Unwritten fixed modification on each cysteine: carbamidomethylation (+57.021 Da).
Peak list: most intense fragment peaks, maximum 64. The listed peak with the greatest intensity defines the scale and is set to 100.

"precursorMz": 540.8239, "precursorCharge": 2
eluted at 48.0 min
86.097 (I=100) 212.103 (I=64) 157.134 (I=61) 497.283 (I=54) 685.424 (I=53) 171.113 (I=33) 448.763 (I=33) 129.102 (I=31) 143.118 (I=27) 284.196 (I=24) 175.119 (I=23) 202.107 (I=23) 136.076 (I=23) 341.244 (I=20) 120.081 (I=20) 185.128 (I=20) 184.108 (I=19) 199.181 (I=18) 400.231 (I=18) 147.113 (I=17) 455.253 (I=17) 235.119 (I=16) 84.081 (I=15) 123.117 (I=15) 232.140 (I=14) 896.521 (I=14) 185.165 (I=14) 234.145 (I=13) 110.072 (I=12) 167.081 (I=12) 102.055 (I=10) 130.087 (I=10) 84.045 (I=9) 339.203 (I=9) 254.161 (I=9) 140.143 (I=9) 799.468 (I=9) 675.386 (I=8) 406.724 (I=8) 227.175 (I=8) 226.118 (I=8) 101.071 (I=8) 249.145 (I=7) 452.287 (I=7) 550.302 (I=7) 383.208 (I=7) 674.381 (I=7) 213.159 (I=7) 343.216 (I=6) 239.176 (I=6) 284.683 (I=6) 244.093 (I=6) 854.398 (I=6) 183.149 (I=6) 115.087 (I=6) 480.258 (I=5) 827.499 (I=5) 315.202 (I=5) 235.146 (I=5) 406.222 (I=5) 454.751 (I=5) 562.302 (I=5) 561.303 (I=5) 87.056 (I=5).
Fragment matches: 147.113 y1 +K, 234.145 y2 +S, 685.424 y6, 343.216 y6^2, 799.468 y7 +N, 896.521 y8 +P, 448.763 y8^2, 185.128 b2 +AI, 129.102 y1-18, 130.087 y1-17, 157.134 a2, 339.203 int PQL, 452.287 int PQLI, 550.302 int PNPQL, 84.045 Imm-Q-17, 84.081 Imm-K-17, 86.097 Imm-L/I, 87.056 Imm-N, 101.071 Imm-Q
Interpretation: AIPNPQLISK (0.99)
Modifications: none | Calculated mass: 1079.6339 Da | Protein match: Flagellar associated protein, transcriptional coactivator-like protein (Esi_0061_0121, D8LR14) | Organism: Ectocarpus siliculosus | Observed mass: 1079.633 Da

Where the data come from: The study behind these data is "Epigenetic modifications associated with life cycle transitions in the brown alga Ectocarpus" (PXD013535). Sample origin: Ectocarpus siliculosus. Sample conditions: strain: Ec32; material: histones from isolated nuclei; extract: acid-extracted histones, SDS-PAGE gel band, protease digest. The digesting enzyme was trypsin. Instrument: Q Exactive HF-X; fragmentation: HCD.